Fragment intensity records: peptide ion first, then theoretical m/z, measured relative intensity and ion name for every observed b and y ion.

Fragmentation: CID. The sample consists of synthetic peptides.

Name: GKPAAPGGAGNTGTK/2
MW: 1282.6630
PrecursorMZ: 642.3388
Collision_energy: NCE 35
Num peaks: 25
186.124 2 b2
283.176 1 b3
305.182 1 y3
354.214 1 b4
406.230 1 y4
425.251 20 b5
430.217 4 y10 2+
465.736 9 y11 2+
501.254 2 y12 2+
522.303 2 b6
549.781 100 y13 2+
569.286 2 b14 2+
577.294 4 y6
579.325 2 b7
613.828 1 y14 2+
636.346 3 b8
705.353 3 y8
707.383 2 b9
762.374 4 y9
859.427 84 y10
930.464 12 y11
1001.501 4 y12
1036.517 1 b13
1098.554 23 y13
1137.565 2 b14

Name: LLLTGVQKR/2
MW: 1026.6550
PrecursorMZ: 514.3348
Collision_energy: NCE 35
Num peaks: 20
175.119 24 y1
227.175 28 b2
294.185 7 y5 2+
303.214 4 y2
340.259 9 b3
344.709 17 y6 2+
401.251 100 y7 2+
427.279 20 b8 2+
431.272 13 y3
441.307 11 b4
457.793 59 y8 2+
498.329 9 b5
530.341 7 y4
587.362 50 y5
597.397 7 b6
688.410 70 y6
725.456 4 b7
801.494 61 y7
853.551 22 b8
914.578 2 y8

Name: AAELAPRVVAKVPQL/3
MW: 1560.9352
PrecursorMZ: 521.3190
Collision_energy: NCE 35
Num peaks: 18
272.124 10 b3
357.213 5 y3
385.208 12 b4
404.737 4 b8 2+
454.272 9 b9 2+
456.282 18 y4
489.790 1 b10 2+
553.838 78 b11 2+
584.377 2 y5
589.374 47 y11 2+
603.372 3 b12 2+
645.916 43 y12 2+
655.414 9 y6
710.438 100 y13 2+
715.928 30 b14 2+
745.956 5 y14 2+
754.482 2 y7
808.468 1 b8

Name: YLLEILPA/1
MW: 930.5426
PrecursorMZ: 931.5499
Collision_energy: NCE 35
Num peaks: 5
390.239 1 b3
519.281 3 b4
632.365 23 b5
745.449 100 b6
842.502 2 b7